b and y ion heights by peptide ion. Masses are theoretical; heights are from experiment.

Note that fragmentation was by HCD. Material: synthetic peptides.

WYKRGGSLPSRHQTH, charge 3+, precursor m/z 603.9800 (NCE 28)
(156.077,100)[y1] (257.124,15)[y2] (431.718,30)[y7²⁺] (474.756,14)[b8²⁺] (644.849,9)[b11²⁺] (713.379,16)[b12²⁺]
(730.895,11)[y13²⁺] (777.408,35)[b13²⁺] (812.427,13)[y14²⁺] (827.932,80)[b14²⁺] (862.428,26)[y7] (948.505,13)[b8]

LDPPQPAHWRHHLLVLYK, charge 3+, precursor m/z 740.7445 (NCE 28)
(147.113,32)[y1] (229.118,35)[b2] (310.176,29)[y2] (423.260,14)[y3] (835.476,91)[y13²⁺] (899.487,15)[b15²⁺]
(899.505,15)[y14²⁺] (948.031,99)[y15²⁺] (996.558,100)[y16²⁺]

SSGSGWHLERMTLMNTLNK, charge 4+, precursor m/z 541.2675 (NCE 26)
(147.113,3)[y1] (175.071,15)[b2] (238.147,1)[y4²⁺] (261.156,7)[y2] (374.240,1)[y3] (475.287,1)[y4]
(534.281,4)[y13³⁺] (589.330,2)[y5] (596.308,2)[y14³⁺] (611.326,1)[y10²⁺] (615.315,7)[y15³⁺] (644.326,11)[y16³⁺]
(663.333,100)[y17³⁺] (675.847,4)[y11²⁺] (692.344,44)[y18³⁺] (720.371,3)[y6] (721.846,1)[b13²⁺] (732.389,6)[y12²⁺]
(800.919,7)[y13²⁺] (833.455,1)[y7] (844.388,1)[b15²⁺] (893.958,1)[y14²⁺] (894.911,1)[b16²⁺] (922.469,3)[y15²⁺]